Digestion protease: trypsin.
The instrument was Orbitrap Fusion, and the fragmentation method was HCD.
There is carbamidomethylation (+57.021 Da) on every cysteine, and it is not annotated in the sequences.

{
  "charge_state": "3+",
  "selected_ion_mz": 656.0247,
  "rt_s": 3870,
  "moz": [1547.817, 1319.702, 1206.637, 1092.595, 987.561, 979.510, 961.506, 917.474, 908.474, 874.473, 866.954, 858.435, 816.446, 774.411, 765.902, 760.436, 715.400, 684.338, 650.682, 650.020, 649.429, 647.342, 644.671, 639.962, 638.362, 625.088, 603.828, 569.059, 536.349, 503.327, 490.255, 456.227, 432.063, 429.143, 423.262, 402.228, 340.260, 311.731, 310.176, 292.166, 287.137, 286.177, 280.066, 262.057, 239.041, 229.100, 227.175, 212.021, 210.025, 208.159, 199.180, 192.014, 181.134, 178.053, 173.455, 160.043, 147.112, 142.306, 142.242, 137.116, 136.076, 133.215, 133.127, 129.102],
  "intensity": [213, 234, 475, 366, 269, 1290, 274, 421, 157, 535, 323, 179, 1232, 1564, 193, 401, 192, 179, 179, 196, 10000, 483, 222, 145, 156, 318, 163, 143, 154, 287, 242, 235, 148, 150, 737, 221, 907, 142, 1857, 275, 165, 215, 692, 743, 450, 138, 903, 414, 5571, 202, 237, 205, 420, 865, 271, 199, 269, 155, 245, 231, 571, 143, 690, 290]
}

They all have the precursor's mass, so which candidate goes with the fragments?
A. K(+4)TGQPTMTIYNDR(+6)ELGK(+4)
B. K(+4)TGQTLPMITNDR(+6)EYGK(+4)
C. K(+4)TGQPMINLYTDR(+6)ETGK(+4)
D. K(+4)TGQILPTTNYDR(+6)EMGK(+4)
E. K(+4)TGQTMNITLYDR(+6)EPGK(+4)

Answer: C
b and y ions matched: 6 for A, 6 for B, 17 for C, 6 for D and 11 for E.

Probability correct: 99%
Ions assigned: 208.159 y2 | 715.400 y6 | 816.446 y7 | 979.510 y8 | 490.255 y8²⁺ | 1092.595 y9 | 1206.637 y10 | 603.828 y10²⁺ | 1547.817 y13 | 774.411 y13²⁺ | 866.954 y15²⁺ | 917.474 y16²⁺ | 647.342 b6 | 760.436 b7 | 874.473 b8 | 987.561 b9 | 908.474 b16²⁺ | 133.127 y1-H2O | 961.506 y8-H2O | 765.902 y13-NH3²⁺ | 858.435 y15-NH3²⁺ | 402.228 b4-NH3 | 650.020 precursor-H2O³⁺ | 287.137 TGQ internal | 456.227 PMIN internal | 136.076 immonium Y